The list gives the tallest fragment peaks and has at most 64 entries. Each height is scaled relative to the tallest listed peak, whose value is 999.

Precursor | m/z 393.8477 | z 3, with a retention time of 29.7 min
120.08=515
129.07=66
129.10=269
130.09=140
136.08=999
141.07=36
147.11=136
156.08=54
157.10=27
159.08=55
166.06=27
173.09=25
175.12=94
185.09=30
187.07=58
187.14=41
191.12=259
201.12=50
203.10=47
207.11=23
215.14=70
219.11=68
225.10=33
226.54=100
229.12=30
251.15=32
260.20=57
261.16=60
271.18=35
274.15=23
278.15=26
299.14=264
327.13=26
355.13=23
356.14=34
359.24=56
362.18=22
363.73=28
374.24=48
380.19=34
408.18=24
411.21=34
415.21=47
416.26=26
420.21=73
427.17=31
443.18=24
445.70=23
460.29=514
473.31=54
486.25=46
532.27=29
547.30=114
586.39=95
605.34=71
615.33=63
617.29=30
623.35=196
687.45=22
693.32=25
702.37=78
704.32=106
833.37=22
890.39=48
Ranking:
1. AFAGESMAHMK 0.99
Monoisotopic mass: 1178.5212 Da; Precursor mass error: +0.0 ppm; Intensity explained: 31%; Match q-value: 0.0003; Organism: Fervidobacterium changbaicum; Precursor neutral mass: 1178.521 Da; Specificity: one end was not made by the enzyme
Assignments:
120.08 immonium F
129.10 y1-H2O
130.09 y1-NH3
147.11 y1
191.12 a2
219.11 b2
278.15 y2
408.18 y7-H2O++
415.21 y3
427.17 internal SMAH
445.70 y8++
486.25 y4
617.29 y5
704.32 y6
833.37 y7
890.39 y8

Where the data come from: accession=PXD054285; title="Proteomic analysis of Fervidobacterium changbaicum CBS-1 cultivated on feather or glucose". The sample was obtained from Fervidobacterium changbaicum. Conditions of this sample: strain: CBS-1; genome: CP026721. Peptides were generated by digestion with trypsin. MS instrument: Orbitrap Exploris 480.